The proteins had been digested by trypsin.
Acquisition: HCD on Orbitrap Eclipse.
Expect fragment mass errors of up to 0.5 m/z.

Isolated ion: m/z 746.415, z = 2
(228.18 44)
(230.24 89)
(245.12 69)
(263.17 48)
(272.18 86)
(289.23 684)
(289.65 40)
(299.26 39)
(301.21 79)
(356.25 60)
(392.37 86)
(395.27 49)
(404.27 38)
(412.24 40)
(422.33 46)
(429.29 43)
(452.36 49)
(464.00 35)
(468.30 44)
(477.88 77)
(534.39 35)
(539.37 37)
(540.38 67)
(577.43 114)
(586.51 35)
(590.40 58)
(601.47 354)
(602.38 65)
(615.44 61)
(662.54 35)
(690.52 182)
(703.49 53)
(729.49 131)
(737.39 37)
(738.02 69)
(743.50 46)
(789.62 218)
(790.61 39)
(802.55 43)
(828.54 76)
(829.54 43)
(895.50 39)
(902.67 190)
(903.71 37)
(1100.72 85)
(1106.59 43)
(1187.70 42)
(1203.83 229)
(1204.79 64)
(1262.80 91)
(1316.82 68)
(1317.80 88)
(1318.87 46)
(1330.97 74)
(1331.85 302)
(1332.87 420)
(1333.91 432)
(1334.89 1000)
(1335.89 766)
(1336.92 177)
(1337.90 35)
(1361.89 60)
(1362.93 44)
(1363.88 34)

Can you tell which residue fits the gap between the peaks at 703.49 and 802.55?
Taking the difference yields 99.06, in agreement with valine (V), residue mass 99.07.

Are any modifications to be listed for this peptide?
Modified: yes (a TMTpro tag on the N-terminus).

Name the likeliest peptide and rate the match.
(tmtpro)-SGQIVLWDNR [0.99]

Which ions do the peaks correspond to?
y2-NH3: 272.18
y2: 289.23
b1: 392.37
y3: 404.27
b3: 577.43
y4: 590.40
a4: 662.54
b4: 690.52
y5: 703.49
b5: 789.62
b5+i: 790.61
y6: 802.55
b6: 902.67
b6+i: 903.71
y9: 1100.72
b8: 1203.83
b8+i: 1204.79
b9: 1317.80
b9+i: 1318.87

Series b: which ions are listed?
b1, b3, b4, b5, b6, b8 and b9.

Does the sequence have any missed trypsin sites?
No site was missed.

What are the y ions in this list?
y2, y3, y4, y5, y6 and y9.